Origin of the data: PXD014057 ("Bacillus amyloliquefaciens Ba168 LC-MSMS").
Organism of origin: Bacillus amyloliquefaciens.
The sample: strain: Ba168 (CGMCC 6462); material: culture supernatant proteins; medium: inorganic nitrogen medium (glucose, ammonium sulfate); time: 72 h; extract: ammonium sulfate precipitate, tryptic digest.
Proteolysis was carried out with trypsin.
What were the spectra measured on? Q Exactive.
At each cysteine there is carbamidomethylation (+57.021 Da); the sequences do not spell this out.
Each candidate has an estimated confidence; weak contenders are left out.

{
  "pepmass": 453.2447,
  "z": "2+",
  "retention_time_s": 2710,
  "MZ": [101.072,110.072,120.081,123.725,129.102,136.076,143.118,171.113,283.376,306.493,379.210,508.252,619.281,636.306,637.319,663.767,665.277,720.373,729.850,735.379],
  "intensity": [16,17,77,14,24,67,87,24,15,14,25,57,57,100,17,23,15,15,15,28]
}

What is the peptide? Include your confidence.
{"GLVQEFGR": "99%"}

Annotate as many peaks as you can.
101.072 is imm Q; 120.081 is imm F; 143.118 is a(2); 171.113 is b(2); 379.210 is y(3); 508.252 is y(4); 619.281 is y(5)-17; 636.306 is y(5); 735.379 is y(6)

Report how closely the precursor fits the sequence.
Theory gives m/z 453.2456; the error is then -2.0 ppm.

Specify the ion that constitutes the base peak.
The ion observed at m/z 636.306 is y(5). It represents the last 5 residues (QEFGR), charge 1+.